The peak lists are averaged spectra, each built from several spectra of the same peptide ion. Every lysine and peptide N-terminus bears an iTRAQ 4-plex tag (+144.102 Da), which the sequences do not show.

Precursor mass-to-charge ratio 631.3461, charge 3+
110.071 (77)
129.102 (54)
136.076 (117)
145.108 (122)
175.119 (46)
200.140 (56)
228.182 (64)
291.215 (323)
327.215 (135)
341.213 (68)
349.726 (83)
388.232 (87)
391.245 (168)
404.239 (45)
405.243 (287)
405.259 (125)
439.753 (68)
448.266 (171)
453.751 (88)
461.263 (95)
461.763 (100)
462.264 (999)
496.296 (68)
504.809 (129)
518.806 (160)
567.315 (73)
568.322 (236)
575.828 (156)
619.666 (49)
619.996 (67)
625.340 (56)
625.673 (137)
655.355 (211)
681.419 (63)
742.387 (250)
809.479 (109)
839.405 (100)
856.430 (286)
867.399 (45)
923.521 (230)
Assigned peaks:
Imm-Y	136.076
cleaved tag	145.108
y1	291.215
b3^2	341.213
y2-17	388.232
b4^2	405.243
y2	405.259
b5-17^2	453.751
b5^2	462.264
b6^2	518.806
b7-17^2	567.315
y3	568.322
b7^2	575.828
precursor-18^3	625.340
precursor-17^3	625.673
y4	655.355
b3	681.419
y5	742.387
b4	809.479
y6-17	839.405
y6	856.430
b5	923.521
Likeliest peptide: KTYQNINSSYNK, 99%
Mods: only the fixed ones
Molecular formula: C75[13C]9H134N21[15N]3O25
Calculated mass: 1891.0165 Da
Share of listed intensity explained: 74%
Order not fixed by the main ion series: K1-Y3

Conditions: The sample was obtained from Plasmodium falciparum. Fragmentation method: HCD.